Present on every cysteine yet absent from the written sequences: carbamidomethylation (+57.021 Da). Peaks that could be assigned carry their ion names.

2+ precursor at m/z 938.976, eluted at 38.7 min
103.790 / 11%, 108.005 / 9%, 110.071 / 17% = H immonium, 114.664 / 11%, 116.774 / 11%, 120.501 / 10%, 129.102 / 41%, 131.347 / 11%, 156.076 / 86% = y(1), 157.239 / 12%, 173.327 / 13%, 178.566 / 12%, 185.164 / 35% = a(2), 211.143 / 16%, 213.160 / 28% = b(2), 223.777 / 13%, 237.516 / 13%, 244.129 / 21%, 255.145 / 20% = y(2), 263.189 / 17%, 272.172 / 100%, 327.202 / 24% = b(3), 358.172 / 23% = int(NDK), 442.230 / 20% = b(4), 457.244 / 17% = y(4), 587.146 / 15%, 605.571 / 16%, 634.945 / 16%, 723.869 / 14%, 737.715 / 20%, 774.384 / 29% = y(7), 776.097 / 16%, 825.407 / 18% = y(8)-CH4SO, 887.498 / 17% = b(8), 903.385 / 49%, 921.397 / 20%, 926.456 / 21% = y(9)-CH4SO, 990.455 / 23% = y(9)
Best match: VLNDKFGITDGLM[+15.9949]TTVH, secure, 99%
Modified residues: oxidation on M13
Monoisotopic mass: 1875.9400 Da
Share of listed intensity explained: 44%
Bonds covered: 8 of 16
Precursor neutral mass: 1875.937 Da

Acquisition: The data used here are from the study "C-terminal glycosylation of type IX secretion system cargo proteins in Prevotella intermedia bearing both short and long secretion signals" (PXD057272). Sample from Prevotella intermedia ATCC 25611 = DSM 20706. Sample details: strain: ATCC 25611; medium: brain-heart infusion and tryptic soy broth with hemin, vitamin K and cysteine; time: 24 h growth. Proteolysis was carried out with trypsin. These spectra were measured on Orbitrap Fusion Lumos.